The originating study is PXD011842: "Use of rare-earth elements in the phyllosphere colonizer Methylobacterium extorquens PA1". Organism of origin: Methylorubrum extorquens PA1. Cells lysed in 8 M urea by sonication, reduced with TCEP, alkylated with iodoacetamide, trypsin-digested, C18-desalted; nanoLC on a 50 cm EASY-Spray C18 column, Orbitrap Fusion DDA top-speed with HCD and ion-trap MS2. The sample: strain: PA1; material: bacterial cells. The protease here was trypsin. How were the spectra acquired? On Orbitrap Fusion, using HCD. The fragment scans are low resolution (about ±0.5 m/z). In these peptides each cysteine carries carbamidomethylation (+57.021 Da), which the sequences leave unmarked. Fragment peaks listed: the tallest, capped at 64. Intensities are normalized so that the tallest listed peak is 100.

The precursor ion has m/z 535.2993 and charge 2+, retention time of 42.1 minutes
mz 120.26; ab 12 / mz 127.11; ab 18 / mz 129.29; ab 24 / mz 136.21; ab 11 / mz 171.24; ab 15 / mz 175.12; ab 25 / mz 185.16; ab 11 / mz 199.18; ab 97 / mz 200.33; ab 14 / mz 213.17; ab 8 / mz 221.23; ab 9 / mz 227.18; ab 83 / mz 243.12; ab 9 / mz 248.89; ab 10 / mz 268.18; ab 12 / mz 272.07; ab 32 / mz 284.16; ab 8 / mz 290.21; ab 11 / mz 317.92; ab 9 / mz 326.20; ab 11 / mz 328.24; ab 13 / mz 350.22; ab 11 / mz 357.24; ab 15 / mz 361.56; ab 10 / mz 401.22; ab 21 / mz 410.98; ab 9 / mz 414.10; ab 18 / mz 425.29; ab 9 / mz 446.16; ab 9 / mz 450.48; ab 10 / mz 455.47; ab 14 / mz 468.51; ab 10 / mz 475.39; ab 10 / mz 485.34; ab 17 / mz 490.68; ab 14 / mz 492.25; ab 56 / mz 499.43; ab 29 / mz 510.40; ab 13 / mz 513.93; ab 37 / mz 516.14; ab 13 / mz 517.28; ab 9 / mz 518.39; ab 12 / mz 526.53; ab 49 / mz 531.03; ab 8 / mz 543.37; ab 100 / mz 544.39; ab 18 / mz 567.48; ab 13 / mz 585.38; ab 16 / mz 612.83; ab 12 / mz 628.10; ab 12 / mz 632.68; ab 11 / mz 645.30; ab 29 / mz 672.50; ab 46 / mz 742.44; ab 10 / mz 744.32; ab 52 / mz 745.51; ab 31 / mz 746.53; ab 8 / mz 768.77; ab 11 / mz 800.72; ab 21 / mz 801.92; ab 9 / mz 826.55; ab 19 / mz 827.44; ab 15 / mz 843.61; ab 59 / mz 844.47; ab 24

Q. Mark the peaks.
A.
175.12 → y1
199.18 → a2
227.18 → b2
272.07 → y2
326.20 → b3
401.22 → y3
425.29 → b4
516.14 → y4
526.53 → precursor-H2O++
645.30 → y5
744.32 → y6
745.51 → y6 isotope
843.61 → y7
844.47 → y7 isotope

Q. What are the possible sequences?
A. ILVVEDEPR
Match confidence: 99%

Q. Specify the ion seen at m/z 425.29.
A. m/z 425.29: b4, the first 4 residues (ILVV), charge 1+.

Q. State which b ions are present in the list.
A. b2, b3 and b4.

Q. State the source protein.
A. DNA-binding response regulator (BK022_26600, A0A1S1NVK1), residues 3 to 11 (shared; other genes: 1).

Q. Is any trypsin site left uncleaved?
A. It has none.